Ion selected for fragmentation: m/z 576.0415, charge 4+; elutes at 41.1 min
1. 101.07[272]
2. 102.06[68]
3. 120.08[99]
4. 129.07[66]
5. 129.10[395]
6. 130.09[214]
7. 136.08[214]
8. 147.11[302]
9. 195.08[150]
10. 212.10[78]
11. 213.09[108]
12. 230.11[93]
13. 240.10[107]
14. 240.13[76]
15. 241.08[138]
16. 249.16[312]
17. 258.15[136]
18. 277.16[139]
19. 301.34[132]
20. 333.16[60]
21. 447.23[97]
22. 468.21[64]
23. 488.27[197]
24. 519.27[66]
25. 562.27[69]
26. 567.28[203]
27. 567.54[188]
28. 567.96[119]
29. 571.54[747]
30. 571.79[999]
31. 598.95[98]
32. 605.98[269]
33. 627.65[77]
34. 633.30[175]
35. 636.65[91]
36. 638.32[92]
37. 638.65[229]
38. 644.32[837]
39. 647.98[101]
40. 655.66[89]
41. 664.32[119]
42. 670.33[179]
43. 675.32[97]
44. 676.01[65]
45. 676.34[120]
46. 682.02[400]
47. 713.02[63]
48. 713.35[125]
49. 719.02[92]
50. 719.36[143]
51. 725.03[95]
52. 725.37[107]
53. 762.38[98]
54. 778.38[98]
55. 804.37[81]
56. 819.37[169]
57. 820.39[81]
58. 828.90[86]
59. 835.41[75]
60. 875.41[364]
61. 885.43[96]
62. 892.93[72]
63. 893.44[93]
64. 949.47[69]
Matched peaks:
ion	m/z
y(1)	147.11
y(8) 2+	488.27
y(14) 3+	567.96
y(15) 3+	605.98
y(16) 3+	644.32
y(17) 3+	682.02
y(18) 3+	725.03
b(17) 3+	676.34
b(18) 3+	719.02
y(1)-H2O	129.10
y(1)-NH3	130.09
y(2)-NH3	258.15
b(2)-H2O	240.10
b(2)-NH3	241.08
b(4)-H2O	468.21
a(1)	101.07
a(2)	230.11
precursor-H2O 4+	571.54
precursor-NH3 4+	571.79
Imm-E	102.06
b(18) 3+ iso1	719.36
Candidate: QEIDNARELQEQRDSLTQK 0.90
Calculated mass: 2300.1357 Da; Intensity explained: 53%; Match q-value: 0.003; Protein: Homer protein homolog 1 (Homer1, Q9Z2Y3); Protein positions: 284-302; Organism: Mus musculus; Precursor neutral mass: 2300.137 Da

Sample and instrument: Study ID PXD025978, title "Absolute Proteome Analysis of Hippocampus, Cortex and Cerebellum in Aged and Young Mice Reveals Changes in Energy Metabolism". The sample under study is from Mus musculus. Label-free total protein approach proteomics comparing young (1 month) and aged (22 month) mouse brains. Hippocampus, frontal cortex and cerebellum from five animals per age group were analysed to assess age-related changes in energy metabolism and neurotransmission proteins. Recorded for this sample: strain: C57BL/10J; extract: SDS lysate, MED FASP LysC and trypsin digest. The protease here was trypsin. These are HCD spectra acquired on Q Exactive HF.